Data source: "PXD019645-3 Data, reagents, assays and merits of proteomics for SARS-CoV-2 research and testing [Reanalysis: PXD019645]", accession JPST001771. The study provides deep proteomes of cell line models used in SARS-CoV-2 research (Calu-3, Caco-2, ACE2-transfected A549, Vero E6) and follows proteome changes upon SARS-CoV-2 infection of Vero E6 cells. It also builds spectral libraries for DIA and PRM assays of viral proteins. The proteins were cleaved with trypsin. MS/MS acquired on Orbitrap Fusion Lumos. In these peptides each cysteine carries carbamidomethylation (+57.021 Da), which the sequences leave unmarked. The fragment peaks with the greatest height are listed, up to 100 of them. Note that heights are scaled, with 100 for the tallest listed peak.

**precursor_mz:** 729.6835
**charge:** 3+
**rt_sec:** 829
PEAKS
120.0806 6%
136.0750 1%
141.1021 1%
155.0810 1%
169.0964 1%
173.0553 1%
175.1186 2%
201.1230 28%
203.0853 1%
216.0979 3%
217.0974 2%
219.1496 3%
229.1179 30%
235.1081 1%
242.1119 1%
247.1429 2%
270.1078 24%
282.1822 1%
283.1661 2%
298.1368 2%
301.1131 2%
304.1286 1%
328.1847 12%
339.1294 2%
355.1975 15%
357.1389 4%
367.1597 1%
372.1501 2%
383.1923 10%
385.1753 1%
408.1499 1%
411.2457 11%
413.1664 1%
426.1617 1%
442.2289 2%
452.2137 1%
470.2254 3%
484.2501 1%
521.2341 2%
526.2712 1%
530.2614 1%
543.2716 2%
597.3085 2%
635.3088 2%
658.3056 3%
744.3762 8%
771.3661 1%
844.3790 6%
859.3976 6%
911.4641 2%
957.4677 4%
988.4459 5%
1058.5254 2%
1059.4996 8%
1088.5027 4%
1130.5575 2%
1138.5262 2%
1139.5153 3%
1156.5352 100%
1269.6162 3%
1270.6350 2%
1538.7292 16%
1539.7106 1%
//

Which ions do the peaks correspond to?
| m/z | ion |
|---|---|
| 175.1186 | y1 |
| 411.2457 | y3 |
| 526.2712 | y4 |
| 597.3085 | y5 |
| 744.3762 | y6 |
| 859.3976 | y7 |
| 988.4459 | y8 |
| 1156.5352 | y10 |
| 1269.6162 | y11 |
| 635.3088 | y11^2+ |
| 1538.7292 | y14 |
| 229.1179 | b2 |
| 328.1847 | b3 |
| 521.2341 | y9-18^2+ |
| 1138.5262 | y10-18 |
| 1139.5153 | y10-17 |
| 201.1230 | a2 |
| 141.1021 | int. PA-28 |
| 155.0810 | int. PG |
| 169.0964 | int. PA |
| 173.0553 | int. GD |
| 217.0974 | int. FS-18 |
| 219.1496 | int. VF-28 |
| 235.1081 | int. FS |
| 242.1119 | int. SPG |
| 247.1429 | int. VF |
| 270.1078 | int. PGD |
| 282.1822 | int. IPA |
| 298.1368 | int. PAE |
| 357.1389 | int. SPGD |
| 383.1923 | int. PGDI |
| 413.1664 | int. PAED |
| 120.0806 | imm F |

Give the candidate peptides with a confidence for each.
DLVFSSPGDIPAEDFADHVR, probability 99%

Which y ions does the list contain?
y1, y3, y4, y5, y6, y7, y8, y10, y11 and y14.

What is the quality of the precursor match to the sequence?
Theoretical m/z 729.6833; mass error +0.3 ppm.